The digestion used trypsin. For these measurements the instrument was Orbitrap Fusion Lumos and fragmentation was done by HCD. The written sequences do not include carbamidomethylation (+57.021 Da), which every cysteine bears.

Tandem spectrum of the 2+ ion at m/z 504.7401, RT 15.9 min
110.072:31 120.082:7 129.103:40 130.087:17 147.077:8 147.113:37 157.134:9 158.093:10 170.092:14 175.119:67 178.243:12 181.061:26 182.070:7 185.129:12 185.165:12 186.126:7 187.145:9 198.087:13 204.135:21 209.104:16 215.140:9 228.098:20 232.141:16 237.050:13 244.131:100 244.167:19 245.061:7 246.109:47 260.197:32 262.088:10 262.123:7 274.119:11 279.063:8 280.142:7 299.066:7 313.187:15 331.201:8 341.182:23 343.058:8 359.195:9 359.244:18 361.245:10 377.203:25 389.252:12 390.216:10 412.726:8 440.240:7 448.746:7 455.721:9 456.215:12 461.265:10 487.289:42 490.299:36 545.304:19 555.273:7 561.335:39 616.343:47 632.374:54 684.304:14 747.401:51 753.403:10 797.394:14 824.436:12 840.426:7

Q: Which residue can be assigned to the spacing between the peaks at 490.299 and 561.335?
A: The distance between the peaks is 71.036, which fits the residue mass of alanine (A), 71.037.

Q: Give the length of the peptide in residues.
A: Number of residues: 9.

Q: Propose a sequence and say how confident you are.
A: NM[+15.9949]DAATTLR
Conf.: 90%
Also possible: nothing close

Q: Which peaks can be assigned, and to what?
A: [(158.093, "y1-NH3"), (175.119, "y1"), (198.087, "b2-CH4SO"), (244.131, "int AAT"), (245.061, "b2-NH3"), (262.088, "b2"), (389.252, "y3"), (490.299, "y4"), (561.335, "y5"), (632.374, "y6"), (747.401, "y7")]
Apparently also in the isolation window: IAAHAADLAR [z=2] - b2 185.129, y3 359.244, y5 545.304, y6 616.343, y7 753.403, y8 824.436